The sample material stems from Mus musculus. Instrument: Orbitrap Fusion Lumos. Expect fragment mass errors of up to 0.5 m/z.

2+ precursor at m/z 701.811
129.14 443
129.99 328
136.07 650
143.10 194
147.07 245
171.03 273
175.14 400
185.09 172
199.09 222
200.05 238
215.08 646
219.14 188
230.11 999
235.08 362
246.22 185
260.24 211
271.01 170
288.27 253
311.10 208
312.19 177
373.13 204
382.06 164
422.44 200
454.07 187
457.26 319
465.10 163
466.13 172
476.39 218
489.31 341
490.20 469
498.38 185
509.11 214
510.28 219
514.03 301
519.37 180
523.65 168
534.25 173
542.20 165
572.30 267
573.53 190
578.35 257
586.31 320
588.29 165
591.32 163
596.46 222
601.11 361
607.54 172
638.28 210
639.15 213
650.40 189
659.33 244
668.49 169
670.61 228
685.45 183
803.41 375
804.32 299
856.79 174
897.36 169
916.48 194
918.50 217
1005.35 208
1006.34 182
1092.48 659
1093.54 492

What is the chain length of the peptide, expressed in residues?
The peptide has 12 residues.

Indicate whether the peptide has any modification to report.
The answer is yes: oxidation on M2.

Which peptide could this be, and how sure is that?
YM[Oxidation]SSDTTSPELR - 99%

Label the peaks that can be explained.
1092.48 (y(10)) | 1093.54 (y(10) 13C) | 175.14 (y(1)) | 803.41 (y(7)) | 601.11 (y(5)) | 514.03 (y(4)) | 572.30 (a(5)) | 288.27 (y(2)) | 918.50 (y(8)) | 311.10 (b(2)) | 1005.35 (y(9))

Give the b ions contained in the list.
b2.

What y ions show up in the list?
y1, y2, y4, y5, y7, y8, y9 and y10.